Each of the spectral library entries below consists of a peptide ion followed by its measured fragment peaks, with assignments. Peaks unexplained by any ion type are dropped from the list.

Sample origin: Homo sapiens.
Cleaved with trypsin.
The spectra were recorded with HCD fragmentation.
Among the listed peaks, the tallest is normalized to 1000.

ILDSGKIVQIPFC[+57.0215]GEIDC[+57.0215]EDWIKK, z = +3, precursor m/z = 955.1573
pic 101.072 intensité 75 (Q immonium)
pic 120.082 intensité 98 (F immonium)
pic 129.103 intensité 273 (y1-H2O)
pic 130.087 intensité 78 (y1-NH3)
pic 133.044 intensité 143 (C(cam) immonium)
pic 147.114 intensité 154 (y1)
pic 159.093 intensité 75 (W immonium)
pic 199.182 intensité 524 (a2)
pic 217.135 intensité 221 (PF-CO internal)
pic 227.177 intensité 277 (b2)
pic 228.137 intensité 110 (VQ internal)
pic 245.129 intensité 165 (PF internal)
pic 275.209 intensité 250 (y2)
pic 341.222 intensité 114 (IVQ internal)
pic 342.202 intensité 108 (b3)
pic 347.105 intensité 112 (C[+57.0215]GE internal)
pic 388.294 intensité 89 (y3)
pic 405.162 intensité 192 (PFC[+57.0215] internal)
pic 462.185 intensité 88 (PFC[+57.0215]G internal)
pic 477.787 intensité 166 (b9++)
pic 574.375 intensité 182 (y4)
pic 591.229 intensité 217 (PFC[+57.0215]GE internal)
pic 603.801 intensité 83 (y9++)
pic 614.356 intensité 192 (b6)
pic 689.407 intensité 74 (y5)
pic 704.310 intensité 119 (PFC[+57.0215]GEI internal)
pic 727.442 intensité 284 (b7)
pic 776.845 intensité 178 (y12++)
pic 826.515 intensité 231 (b8)
pic 890.395 intensité 71 (y14-NH3++)
pic 898.910 intensité 913 (y14++)
pic 937.552 intensité 94 (b9-NH3)
pic 949.483 intensité 108 (prec-NH3+++)
pic 978.475 intensité 234 (y7)
pic 1050.638 intensité 95 (b10-NH3)
pic 1067.653 intensité 1000 (b10)
pic 1093.506 intensité 411 (y8)
pic 1206.590 intensité 257 (y9)
pic 1311.789 intensité 105 (b12)
pic 1319.158 intensité 105 (y22++)
pic 1392.661 intensité 370 (y11)
pic 1552.676 intensité 180 (y12)
pic 1553.690 intensité 198 (y12 13C)
pic 1699.741 intensité 85 (y13)
pic 1700.753 intensité 108 (y13 13C)
pic 1796.807 intensité 432 (y14)
Assignment confidence: 99%

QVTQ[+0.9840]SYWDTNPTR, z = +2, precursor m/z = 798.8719
pic 158.092 intensité 72 (y1-NH3)
pic 159.091 intensité 75 (W immonium)
pic 175.118 intensité 384 (y1)
pic 183.112 intensité 146 (VT-H2O internal)
pic 201.123 intensité 428 (VT internal)
pic 228.133 intensité 128 (b2)
pic 276.164 intensité 104 (y2)
pic 312.153 intensité 202 (b3-NH3)
pic 329.183 intensité 134 (b3)
pic 373.217 intensité 492 (y3)
pic 588.306 intensité 506 (y5)
pic 703.333 intensité 211 (y6)
pic 889.406 intensité 814 (y7)
pic 1052.473 intensité 549 (y8)
pic 1139.499 intensité 1000 (y9)
pic 1268.536 intensité 141 (y10)
pic 1369.597 intensité 213 (y11)
Assignment confidence: 99%

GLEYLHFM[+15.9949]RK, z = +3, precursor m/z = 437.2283
pic 102.054 intensité 58 (E immonium)
pic 110.071 intensité 106 (H immonium)
pic 129.102 intensité 26 (y1-H2O)
pic 130.085 intensité 12 (y1-NH3)
pic 136.075 intensité 70 (Y immonium)
pic 143.117 intensité 1000 (a2)
pic 147.112 intensité 29 (y1)
pic 171.112 intensité 173 (b2)
pic 215.138 intensité 31 (LE-CO internal)
pic 223.154 intensité 12 (LH-CO internal)
pic 243.133 intensité 14 (LE internal)
pic 251.149 intensité 18 (LH internal)
pic 265.117 intensité 145 (EY-CO internal)
pic 275.102 intensité 16 (EY-H2O internal)
pic 293.112 intensité 104 (EY internal)
pic 300.155 intensité 14 (b3)
pic 303.213 intensité 15 (y2)
pic 335.691 intensité 78 (y5-CH4SO++)
pic 367.690 intensité 175 (y5++)
pic 386.250 intensité 18 (y3-CH4SO)
pic 392.233 intensité 42 (y6-CH4SO++)
pic 414.211 intensité 16 (YLH internal)
pic 418.219 intensité 10 (y9+++)
pic 424.232 intensité 107 (y6++)
pic 450.246 intensité 25 (y3)
pic 473.764 intensité 54 (y7-CH4SO++)
pic 505.763 intensité 148 (y7++)
pic 533.318 intensité 58 (y4-CH4SO)
pic 538.285 intensité 173 (y8-CH4SO++)
pic 543.253 intensité 23 (EYLH internal)
pic 561.279 intensité 152 (y8-H2O++)
pic 570.284 intensité 374 (y8++)
pic 597.314 intensité 91 (y4)
pic 670.375 intensité 57 (y5-CH4SO)
pic 734.373 intensité 81 (y5)
pic 783.460 intensité 22 (y6-CH4SO)
pic 847.456 intensité 31 (y6)
Assignment confidence: 99%